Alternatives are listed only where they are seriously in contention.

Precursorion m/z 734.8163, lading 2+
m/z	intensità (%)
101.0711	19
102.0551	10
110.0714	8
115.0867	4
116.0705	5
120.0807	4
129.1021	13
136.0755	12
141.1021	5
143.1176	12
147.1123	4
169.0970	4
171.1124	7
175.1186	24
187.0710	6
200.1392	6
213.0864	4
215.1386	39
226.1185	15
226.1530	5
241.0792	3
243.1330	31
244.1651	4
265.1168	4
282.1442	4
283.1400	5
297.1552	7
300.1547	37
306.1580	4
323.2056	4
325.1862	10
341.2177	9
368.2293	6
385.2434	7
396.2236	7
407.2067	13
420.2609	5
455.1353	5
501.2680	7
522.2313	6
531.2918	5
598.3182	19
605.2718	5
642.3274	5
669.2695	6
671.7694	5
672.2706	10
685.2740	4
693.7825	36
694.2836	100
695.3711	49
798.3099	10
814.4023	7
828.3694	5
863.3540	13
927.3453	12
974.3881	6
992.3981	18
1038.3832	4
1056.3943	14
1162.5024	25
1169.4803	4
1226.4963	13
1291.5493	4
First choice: IEGLEEEM[Oxidation]DTMR
Confidence: 99%
Modified residues: oxidation on M8
Monoisotopic mass: 1467.6221 Da
Precursor error: -2.8 ppm
Cleavages seen: 10 of 11
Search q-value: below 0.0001
Peaks accounted for:
102.0551 → imm(E)
175.1186 → y1
215.1386 → a2
243.1330 → b2
282.1442 → b3-18
300.1547 → b3
306.1580 → y2
407.2067 → y3
522.2313 → y4
605.2718 → y5-64
669.2695 → y5
798.3099 → y6
863.3540 → y7-64
927.3453 → y7
992.3981 → y8-64
1038.3832 → y8-18
1056.3943 → y8
1162.5024 → y10-64
1169.4803 → y9
1226.4963 → y10
1291.5493 → y11-64

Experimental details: Biological source: Drosophila melanogaster. Cleaved with trypsin. For these measurements the instrument was Q Exactive and fragmentation was done by HCD.